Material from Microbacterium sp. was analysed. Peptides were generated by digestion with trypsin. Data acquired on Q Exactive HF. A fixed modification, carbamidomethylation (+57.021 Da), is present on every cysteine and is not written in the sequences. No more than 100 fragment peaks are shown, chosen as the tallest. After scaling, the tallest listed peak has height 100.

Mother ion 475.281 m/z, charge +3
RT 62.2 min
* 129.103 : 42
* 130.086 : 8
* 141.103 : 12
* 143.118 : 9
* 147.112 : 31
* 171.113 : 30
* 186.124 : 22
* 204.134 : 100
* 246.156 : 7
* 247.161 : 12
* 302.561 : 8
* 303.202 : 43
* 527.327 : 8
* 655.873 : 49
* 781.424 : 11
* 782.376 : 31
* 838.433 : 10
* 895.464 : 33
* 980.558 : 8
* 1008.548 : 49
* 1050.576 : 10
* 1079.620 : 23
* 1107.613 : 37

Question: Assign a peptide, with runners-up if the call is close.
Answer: IGAEVRPGDILVGK [almost certain]

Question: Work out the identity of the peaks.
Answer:
  129.103 y1-H2O
  130.086 y1-NH3
  143.118 a2
  147.112 y1
  171.113 b2
  186.124 y2-H2O
  204.134 y2
  303.202 y3
  527.327 y10(2+)
  655.873 y13(2+)
  895.464 b9
  980.558 a10
  1008.548 b10

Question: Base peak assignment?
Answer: The peak at m/z 204.134 is the ion y2, which here means the last 2 residues (GK), charge 1+.